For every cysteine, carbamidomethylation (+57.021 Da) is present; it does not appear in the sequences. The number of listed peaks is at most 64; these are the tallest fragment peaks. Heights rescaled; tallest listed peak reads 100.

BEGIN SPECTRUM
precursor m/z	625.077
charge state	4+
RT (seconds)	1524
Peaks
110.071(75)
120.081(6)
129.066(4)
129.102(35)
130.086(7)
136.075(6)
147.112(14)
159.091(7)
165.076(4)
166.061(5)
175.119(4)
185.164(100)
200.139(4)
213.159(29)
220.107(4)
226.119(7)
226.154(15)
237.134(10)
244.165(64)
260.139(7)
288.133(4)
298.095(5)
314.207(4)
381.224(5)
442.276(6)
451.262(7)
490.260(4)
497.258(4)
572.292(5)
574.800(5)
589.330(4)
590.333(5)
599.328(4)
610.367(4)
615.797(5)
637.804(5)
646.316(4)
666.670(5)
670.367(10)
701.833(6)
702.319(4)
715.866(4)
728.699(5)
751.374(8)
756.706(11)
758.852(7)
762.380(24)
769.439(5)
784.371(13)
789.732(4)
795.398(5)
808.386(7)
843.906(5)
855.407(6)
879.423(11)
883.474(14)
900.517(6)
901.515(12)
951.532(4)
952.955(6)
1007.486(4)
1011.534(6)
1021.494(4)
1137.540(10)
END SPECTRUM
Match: LVTWQRPDAPANHQNVAAFHPK (near certain, 99%)
Modified residues: none; Chemical formula: C113H169N35O30; Calculated mass: 2496.2775 Da; Backbone bonds with an ion: 14 of 21; Source protein: Nectin-2 (NECTIN2, Q92692); Protein positions: 67-88; Species: Homo sapiens; Measured neutral mass: 2496.279 Da
Assignments: imm. H at 110.071, imm. F at 120.081, y1-H2O at 129.102, y1-NH3 at 130.086, y1 at 147.112, imm. W at 159.091, a2 at 185.164, b2 at 213.159, y2-H2O at 226.154, y2 at 244.165, int TW-CO at 260.139, int TW at 288.133, b3 at 314.207, y3 at 381.224, int TWQR at 572.292, y10²⁺ at 574.800, y5 at 599.328, y18³⁺ at 666.670, y6 at 670.367, y13²⁺ at 715.866, y19³⁺ at 728.699, y20³⁺ at 762.380, y7 at 769.439, y21³⁺ at 795.398, y8 at 883.474, y9 at 1011.534

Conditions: The origin of the sample is Homo sapiens. Recorded for this sample: material: urine; clinical group: healthy; extract: protein fraction (ultrafiltration retentate, digested); fraction: fraction 7-9; method: LC-MS/MS, Q Exactive. Fragmentation was done with HCD.